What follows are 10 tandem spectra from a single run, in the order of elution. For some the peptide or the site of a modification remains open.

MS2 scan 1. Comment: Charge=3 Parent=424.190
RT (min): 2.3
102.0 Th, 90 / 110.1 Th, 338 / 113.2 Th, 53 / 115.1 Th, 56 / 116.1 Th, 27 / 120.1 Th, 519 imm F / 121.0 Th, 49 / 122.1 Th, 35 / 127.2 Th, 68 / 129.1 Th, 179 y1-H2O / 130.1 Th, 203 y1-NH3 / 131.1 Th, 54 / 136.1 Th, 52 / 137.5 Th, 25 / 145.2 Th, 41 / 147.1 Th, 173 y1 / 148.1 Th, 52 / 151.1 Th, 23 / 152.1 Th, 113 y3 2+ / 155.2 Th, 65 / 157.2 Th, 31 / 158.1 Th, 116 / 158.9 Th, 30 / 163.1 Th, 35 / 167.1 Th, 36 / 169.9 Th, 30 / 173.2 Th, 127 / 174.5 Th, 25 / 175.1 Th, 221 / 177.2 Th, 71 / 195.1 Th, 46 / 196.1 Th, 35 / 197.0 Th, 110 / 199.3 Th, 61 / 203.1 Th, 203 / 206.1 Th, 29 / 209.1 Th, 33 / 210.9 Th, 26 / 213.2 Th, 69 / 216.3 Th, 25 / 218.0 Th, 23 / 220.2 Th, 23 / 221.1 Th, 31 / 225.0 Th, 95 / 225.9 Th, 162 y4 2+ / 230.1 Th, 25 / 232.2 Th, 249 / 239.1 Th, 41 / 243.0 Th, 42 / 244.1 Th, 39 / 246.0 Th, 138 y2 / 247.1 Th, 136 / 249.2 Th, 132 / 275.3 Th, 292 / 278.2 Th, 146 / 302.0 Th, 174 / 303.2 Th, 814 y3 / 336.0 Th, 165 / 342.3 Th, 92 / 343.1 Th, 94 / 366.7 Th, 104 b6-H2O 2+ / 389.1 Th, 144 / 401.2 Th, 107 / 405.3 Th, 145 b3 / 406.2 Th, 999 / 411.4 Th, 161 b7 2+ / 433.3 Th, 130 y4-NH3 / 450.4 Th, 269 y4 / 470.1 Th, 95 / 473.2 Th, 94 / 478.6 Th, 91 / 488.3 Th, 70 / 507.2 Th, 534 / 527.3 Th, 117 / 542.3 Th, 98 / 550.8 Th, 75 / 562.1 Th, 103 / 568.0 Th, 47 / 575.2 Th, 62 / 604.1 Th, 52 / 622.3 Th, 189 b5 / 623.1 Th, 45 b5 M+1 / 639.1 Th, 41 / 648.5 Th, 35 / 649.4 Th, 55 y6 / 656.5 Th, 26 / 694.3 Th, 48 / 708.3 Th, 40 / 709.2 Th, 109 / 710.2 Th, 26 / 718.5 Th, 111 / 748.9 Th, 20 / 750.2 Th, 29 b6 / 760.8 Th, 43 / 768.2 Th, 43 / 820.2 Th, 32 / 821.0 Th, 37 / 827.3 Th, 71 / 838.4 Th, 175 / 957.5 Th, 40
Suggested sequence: C(cam)DEC(cam)GKAFGVK 0.70

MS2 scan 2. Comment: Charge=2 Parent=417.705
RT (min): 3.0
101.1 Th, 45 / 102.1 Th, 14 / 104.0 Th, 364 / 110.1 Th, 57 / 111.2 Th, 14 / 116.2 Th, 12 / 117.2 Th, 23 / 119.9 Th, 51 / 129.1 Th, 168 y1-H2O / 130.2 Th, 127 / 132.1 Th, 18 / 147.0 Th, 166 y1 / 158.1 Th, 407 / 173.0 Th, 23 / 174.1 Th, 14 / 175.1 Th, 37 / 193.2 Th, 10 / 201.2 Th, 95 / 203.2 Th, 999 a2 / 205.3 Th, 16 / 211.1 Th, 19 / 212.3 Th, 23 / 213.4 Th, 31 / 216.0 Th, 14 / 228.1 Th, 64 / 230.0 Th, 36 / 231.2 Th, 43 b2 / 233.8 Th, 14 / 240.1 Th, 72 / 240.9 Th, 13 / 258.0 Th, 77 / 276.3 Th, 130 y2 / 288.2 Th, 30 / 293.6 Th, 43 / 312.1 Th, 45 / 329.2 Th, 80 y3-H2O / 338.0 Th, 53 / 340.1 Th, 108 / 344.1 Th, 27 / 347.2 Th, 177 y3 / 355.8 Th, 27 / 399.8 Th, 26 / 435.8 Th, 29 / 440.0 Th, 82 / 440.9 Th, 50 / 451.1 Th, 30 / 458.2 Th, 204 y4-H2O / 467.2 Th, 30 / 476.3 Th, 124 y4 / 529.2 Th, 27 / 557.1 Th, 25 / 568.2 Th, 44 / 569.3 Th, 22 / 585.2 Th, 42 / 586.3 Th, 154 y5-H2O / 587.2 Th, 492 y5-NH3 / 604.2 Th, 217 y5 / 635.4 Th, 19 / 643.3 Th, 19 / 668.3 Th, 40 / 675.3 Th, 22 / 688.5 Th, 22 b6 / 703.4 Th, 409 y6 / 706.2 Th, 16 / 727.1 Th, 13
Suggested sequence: MVQEAEK 0.95
PTMs: none | Molecular formula: C34H59N9O13S | Theoretical neutral mass: 833.3953 Da | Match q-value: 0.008

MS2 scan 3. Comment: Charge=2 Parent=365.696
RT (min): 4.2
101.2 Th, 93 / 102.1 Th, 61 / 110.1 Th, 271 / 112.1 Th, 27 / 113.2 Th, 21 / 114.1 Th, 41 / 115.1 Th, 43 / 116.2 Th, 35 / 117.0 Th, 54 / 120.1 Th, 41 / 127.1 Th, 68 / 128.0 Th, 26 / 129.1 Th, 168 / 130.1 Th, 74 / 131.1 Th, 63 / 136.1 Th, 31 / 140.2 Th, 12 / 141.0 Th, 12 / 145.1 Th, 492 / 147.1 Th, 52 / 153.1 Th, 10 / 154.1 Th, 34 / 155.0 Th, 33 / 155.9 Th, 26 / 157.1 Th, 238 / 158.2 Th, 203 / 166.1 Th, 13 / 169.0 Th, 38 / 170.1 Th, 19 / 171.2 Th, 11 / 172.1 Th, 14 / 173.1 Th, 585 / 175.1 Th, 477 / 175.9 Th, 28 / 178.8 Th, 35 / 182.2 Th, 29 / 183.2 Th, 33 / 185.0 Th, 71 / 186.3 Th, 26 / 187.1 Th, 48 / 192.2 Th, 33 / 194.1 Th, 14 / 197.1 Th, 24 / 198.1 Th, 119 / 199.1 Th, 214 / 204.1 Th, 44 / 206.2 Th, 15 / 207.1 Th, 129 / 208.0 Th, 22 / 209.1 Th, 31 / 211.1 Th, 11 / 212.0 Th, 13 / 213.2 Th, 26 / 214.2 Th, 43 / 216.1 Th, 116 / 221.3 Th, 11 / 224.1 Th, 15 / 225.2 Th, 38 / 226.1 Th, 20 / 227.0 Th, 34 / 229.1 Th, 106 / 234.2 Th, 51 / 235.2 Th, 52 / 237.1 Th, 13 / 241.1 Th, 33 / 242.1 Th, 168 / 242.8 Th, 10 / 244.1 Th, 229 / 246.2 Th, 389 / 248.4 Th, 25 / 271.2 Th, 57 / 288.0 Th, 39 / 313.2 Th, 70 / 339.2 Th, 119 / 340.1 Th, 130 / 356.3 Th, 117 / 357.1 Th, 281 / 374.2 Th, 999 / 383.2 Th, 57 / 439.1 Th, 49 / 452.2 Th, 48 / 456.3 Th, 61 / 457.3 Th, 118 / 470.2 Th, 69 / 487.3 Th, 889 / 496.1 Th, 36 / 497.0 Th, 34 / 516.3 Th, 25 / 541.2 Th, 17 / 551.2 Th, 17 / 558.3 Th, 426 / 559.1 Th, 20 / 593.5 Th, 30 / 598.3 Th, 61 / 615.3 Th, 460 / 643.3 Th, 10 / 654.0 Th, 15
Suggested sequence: unassigned

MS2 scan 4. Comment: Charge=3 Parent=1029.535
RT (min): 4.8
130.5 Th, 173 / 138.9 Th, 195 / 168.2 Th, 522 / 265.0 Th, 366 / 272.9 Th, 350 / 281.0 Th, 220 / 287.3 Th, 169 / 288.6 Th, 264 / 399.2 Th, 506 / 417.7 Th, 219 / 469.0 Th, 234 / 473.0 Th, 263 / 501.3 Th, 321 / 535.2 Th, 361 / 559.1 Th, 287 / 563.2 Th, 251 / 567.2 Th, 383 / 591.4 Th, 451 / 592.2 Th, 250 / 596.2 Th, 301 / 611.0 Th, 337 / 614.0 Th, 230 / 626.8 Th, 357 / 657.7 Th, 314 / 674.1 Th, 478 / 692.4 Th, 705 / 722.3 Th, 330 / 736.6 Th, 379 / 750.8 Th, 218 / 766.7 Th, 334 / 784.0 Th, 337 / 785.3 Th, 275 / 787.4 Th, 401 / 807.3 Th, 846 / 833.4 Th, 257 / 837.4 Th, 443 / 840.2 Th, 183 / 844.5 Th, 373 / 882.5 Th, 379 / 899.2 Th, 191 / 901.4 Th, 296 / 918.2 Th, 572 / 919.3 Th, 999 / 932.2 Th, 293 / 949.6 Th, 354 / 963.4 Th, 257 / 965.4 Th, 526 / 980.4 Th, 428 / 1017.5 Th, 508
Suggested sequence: none found

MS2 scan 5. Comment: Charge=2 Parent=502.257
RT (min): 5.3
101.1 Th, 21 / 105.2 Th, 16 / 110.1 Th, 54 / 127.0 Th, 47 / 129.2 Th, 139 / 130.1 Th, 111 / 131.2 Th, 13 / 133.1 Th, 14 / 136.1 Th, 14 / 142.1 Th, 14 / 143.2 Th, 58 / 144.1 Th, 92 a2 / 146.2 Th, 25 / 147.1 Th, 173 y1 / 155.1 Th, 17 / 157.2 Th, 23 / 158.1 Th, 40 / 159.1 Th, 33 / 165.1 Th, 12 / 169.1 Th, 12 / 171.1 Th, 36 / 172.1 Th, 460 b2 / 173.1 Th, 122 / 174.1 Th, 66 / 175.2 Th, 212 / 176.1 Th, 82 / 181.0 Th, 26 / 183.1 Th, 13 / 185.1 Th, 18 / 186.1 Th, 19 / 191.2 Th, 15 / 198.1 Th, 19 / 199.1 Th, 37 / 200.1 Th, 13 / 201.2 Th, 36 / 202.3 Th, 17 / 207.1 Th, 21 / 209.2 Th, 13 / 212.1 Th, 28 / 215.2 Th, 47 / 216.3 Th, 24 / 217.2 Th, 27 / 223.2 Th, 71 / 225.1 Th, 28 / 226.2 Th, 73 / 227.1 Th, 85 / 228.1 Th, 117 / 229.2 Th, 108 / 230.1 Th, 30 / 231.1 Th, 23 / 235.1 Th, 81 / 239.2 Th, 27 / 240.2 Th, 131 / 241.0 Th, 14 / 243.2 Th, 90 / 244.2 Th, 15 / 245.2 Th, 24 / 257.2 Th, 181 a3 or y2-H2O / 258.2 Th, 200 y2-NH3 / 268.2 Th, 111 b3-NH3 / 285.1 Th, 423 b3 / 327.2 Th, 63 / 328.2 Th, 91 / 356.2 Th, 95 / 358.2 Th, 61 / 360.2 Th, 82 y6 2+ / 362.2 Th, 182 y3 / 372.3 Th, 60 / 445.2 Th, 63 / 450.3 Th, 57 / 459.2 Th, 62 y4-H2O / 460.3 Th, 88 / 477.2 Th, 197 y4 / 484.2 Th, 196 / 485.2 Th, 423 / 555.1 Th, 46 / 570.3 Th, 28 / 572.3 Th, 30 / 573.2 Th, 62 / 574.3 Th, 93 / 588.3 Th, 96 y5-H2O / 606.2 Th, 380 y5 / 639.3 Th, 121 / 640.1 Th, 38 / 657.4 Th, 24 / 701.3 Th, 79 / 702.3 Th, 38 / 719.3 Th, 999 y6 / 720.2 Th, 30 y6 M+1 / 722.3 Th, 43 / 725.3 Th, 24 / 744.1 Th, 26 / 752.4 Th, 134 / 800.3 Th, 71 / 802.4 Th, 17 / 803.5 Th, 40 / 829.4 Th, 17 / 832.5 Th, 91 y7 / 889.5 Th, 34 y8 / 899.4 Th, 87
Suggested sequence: NGILEDSQK 0.98
PTMs: none | Molecular formula: C41H70N12O17 | Theoretical neutral mass: 1002.4982 Da | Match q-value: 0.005

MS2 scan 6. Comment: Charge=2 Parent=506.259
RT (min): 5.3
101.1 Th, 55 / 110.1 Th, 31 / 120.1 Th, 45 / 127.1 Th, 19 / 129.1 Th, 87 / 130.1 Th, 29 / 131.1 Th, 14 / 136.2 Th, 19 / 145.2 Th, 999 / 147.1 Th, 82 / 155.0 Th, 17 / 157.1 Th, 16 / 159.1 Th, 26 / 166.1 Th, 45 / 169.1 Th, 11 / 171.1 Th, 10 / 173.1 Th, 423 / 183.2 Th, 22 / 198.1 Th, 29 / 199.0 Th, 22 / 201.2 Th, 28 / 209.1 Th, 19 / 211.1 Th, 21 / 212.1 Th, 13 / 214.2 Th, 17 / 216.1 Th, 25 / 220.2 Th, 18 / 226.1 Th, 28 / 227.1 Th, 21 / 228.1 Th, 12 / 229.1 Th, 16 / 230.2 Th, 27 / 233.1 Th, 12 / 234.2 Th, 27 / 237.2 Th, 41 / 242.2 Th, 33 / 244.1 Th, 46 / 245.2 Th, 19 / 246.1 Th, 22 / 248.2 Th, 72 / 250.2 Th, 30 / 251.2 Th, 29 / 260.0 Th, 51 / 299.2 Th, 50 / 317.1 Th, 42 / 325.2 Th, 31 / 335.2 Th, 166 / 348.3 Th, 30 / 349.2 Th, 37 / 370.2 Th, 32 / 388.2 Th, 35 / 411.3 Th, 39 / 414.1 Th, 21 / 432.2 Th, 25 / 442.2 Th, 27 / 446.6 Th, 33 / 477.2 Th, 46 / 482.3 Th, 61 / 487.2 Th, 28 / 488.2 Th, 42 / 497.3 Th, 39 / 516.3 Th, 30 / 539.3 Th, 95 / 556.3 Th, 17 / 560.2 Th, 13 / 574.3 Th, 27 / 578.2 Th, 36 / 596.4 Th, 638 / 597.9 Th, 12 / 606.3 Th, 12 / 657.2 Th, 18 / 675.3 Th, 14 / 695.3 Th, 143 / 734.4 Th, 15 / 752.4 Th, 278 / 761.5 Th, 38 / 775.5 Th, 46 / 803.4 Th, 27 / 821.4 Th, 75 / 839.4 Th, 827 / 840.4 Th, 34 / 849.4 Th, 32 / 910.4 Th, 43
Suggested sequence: no confident match

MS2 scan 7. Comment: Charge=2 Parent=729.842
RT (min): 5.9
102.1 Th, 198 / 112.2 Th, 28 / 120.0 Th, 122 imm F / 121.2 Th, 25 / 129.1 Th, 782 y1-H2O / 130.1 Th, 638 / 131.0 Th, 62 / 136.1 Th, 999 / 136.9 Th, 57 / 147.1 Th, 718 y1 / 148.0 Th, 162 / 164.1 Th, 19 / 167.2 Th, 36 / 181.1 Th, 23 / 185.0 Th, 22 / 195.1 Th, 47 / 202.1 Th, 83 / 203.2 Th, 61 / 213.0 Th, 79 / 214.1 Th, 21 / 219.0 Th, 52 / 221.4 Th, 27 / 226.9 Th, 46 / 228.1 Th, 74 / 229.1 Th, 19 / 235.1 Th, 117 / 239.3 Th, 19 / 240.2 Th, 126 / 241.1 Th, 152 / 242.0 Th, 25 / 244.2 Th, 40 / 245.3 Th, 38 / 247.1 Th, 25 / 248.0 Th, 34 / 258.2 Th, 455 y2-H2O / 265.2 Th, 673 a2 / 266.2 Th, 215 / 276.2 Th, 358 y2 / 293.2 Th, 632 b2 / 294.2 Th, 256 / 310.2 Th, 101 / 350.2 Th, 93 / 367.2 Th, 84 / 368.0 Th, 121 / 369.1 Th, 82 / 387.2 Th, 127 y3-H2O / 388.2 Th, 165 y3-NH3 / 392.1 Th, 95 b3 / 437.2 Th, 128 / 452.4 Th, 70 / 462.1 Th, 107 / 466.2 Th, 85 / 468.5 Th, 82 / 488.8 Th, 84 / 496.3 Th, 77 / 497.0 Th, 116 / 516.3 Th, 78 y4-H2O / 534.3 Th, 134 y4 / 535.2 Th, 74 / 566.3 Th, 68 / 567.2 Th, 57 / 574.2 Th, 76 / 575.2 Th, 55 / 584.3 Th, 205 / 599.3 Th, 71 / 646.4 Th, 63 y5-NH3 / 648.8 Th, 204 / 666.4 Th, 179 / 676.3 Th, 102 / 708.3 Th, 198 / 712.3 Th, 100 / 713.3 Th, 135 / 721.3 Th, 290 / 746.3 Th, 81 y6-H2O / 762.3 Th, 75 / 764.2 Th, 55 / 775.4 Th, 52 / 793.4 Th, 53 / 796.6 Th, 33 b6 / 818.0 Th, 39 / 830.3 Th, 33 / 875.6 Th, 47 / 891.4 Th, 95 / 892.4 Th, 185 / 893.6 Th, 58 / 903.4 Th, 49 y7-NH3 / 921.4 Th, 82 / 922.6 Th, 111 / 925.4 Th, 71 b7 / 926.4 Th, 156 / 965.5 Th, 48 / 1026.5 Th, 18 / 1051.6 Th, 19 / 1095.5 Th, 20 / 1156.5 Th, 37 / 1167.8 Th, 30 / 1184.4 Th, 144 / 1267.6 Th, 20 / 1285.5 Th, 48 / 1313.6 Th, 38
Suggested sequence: YEVFRTEEEEK 0.85
PTMs: none | Molecular formula: C64H95N15O24 | Theoretical neutral mass: 1457.6674 Da | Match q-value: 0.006

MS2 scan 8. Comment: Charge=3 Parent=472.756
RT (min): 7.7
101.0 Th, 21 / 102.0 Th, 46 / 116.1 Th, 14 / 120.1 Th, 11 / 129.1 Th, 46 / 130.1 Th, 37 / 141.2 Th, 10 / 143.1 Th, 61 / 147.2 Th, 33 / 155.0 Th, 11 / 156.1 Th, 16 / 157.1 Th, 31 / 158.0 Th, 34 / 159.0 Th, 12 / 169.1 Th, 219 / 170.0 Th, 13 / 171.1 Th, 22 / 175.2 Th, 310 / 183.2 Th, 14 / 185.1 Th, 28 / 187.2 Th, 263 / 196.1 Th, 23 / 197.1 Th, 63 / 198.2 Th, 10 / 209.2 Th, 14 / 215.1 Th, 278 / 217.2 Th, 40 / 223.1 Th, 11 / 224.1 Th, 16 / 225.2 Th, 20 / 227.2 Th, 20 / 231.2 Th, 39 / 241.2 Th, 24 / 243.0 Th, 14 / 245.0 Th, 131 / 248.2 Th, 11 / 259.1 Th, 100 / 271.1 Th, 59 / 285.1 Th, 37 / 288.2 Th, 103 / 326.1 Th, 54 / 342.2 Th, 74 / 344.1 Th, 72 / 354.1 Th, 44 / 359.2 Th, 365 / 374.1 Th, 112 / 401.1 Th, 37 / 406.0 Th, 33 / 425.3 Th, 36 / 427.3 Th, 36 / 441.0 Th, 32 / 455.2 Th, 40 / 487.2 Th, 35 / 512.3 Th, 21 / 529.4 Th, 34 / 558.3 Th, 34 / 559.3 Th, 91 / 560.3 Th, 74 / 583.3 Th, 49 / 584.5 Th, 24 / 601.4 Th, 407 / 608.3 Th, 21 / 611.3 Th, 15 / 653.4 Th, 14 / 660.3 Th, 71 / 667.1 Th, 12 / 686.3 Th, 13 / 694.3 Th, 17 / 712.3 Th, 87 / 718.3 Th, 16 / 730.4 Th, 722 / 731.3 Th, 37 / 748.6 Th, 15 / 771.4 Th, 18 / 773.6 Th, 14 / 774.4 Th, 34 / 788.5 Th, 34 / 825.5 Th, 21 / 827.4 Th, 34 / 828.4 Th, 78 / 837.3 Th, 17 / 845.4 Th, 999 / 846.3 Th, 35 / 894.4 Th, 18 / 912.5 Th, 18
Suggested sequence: not identified

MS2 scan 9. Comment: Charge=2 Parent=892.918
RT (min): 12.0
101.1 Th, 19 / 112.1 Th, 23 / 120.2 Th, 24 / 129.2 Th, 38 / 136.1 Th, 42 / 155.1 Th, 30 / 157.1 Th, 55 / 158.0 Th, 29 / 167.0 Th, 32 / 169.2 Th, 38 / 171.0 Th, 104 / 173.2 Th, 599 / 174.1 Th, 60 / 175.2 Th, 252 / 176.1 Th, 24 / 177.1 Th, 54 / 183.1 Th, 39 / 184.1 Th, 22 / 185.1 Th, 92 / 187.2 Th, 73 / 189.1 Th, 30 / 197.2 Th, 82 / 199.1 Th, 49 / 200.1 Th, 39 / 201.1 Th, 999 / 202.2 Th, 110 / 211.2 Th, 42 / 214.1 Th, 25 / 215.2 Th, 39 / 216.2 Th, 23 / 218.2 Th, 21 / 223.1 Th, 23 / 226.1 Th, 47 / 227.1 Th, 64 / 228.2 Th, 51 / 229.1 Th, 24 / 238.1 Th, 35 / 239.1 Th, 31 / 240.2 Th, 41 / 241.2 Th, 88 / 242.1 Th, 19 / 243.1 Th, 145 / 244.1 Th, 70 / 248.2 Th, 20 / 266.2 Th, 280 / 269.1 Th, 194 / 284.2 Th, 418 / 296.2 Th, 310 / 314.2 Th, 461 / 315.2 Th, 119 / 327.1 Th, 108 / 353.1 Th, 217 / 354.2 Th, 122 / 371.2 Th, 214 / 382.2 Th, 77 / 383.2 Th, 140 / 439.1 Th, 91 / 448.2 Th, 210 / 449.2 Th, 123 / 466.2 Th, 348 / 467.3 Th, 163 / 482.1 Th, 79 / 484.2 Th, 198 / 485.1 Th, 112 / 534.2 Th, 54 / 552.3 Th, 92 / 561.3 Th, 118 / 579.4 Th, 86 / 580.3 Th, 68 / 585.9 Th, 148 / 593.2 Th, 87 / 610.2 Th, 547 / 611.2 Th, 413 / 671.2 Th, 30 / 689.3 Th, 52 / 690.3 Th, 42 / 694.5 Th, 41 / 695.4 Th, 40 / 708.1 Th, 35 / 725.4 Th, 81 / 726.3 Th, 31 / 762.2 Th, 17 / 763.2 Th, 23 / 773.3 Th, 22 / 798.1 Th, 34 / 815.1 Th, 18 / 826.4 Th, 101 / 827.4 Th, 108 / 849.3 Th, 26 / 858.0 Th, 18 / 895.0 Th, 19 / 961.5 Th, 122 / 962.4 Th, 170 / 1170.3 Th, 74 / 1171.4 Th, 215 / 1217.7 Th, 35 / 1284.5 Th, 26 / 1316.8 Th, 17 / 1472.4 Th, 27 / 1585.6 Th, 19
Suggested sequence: none found

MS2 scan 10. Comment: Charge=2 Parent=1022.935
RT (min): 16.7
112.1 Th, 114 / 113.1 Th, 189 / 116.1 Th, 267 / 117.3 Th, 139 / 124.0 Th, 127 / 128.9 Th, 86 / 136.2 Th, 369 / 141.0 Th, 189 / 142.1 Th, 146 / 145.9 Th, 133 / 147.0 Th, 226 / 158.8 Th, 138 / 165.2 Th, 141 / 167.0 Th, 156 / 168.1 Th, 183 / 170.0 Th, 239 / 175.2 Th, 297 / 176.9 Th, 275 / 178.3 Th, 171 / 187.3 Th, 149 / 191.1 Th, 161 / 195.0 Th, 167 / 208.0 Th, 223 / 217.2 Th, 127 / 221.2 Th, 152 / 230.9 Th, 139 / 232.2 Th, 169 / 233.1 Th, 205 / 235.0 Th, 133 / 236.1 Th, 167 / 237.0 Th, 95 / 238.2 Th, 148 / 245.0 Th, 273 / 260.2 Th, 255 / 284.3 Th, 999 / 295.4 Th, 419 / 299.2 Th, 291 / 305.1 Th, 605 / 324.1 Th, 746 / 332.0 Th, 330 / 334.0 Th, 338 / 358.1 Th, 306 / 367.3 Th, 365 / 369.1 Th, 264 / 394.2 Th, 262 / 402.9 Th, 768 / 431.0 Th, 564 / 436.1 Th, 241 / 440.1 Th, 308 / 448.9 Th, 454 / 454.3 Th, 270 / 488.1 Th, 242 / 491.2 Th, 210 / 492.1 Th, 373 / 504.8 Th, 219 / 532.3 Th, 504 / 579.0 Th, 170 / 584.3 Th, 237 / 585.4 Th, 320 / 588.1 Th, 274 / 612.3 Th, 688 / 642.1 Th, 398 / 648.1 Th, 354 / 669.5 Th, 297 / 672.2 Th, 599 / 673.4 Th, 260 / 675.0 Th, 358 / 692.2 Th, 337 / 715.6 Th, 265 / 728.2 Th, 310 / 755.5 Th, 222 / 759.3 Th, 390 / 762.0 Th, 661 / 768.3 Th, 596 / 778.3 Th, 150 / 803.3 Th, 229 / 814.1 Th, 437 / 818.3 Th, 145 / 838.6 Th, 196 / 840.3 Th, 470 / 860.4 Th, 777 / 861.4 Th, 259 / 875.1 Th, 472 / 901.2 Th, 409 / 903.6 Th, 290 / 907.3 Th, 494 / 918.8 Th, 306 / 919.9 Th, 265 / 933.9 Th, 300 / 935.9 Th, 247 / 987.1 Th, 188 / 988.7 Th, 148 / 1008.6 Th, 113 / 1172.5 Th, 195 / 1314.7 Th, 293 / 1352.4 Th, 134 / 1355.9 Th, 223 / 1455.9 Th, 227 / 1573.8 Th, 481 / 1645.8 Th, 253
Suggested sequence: unknown

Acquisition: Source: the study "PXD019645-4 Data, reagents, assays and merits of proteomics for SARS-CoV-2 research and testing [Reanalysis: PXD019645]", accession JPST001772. Cell lysates digested, fractionated, analysed by LC-MS/MS on an Orbitrap Fusion Lumos. Proteolysis: trypsin. Measured on Orbitrap Fusion Lumos. Fragment tolerance: 0.5 m/z.